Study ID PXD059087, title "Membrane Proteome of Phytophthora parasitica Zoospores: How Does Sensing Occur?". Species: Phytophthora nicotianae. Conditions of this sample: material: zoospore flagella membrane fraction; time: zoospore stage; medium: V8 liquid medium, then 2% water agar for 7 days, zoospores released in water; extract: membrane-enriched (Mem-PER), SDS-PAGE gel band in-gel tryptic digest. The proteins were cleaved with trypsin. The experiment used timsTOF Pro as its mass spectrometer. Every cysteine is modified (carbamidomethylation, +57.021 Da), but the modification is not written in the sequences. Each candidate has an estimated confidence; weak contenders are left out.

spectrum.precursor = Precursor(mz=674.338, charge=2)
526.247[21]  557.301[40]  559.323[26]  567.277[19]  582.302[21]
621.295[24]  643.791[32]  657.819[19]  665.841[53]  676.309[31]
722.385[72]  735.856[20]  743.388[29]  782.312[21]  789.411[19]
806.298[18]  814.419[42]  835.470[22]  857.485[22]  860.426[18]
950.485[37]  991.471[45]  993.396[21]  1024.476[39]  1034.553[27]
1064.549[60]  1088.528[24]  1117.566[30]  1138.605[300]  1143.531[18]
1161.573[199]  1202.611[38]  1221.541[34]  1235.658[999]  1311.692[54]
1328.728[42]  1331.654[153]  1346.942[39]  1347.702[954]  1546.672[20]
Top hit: WPNDIYANQVK
How sure: 0.90
Alternative assignments: none in contention
Modified residues: none
Monoisotopic mass: 1346.6619 Da
Intensity explained: 11%
Cleavages seen: 6 of 10
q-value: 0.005
Neutral mass: 1346.661 Da
Order not shown by the fragments: A7-K11
Ion assignments: 1161.573 (y10) | 722.385 (y6) | 1064.549 (y9) | 950.485 (y8) | 559.323 (y5) | 835.470 (y7)